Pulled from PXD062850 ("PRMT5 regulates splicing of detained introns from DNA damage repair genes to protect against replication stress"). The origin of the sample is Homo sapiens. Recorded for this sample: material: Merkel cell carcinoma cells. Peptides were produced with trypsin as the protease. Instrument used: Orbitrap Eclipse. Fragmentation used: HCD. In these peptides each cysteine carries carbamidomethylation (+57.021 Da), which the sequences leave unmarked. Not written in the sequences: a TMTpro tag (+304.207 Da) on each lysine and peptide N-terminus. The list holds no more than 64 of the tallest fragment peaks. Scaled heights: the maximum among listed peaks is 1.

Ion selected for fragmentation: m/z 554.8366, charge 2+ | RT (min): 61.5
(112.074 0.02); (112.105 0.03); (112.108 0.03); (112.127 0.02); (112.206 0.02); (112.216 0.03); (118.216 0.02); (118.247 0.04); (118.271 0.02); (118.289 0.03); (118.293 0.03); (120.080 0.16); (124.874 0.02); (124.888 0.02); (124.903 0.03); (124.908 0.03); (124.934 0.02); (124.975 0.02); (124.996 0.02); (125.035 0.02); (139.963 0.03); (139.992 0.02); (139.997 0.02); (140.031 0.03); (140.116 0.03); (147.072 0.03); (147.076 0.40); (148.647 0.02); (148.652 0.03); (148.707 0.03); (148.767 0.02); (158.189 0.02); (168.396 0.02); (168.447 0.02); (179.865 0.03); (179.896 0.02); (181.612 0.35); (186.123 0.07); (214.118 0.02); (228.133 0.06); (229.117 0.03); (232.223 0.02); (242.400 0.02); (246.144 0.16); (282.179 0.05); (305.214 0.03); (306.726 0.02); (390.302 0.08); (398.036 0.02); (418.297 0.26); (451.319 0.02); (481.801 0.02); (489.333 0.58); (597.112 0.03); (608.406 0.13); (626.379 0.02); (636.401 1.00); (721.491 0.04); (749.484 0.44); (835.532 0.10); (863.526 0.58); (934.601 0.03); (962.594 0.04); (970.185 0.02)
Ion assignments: 147.08 -> y1+, 246.14 -> y2+, 418.30 -> b1+, 489.33 -> b2+, 636.40 -> b3+, 749.48 -> b4+, 863.53 -> b5+, 962.59 -> b6+, 228.13 -> y2-H2O+, 229.12 -> y2-NH3+, 390.30 -> a1+, 608.41 -> a3+, 721.49 -> a4+, 835.53 -> a5+, 934.60 -> a6+, 186.12 -> int NV-CO, 214.12 -> int NV, 120.08 -> Imm-F, 305.21 -> cleaved tag
First choice: LAFLNVQ
Probability correct: 98%
Calculated mass: 1107.6613 Da
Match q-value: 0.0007
Protein match: Glycerol-3-phosphate dehydrogenase, mitochondrial (GPD2, P43304)
Residues: 558-564
Specificity: one end was not made by the enzyme
Residues the ladder does not order: none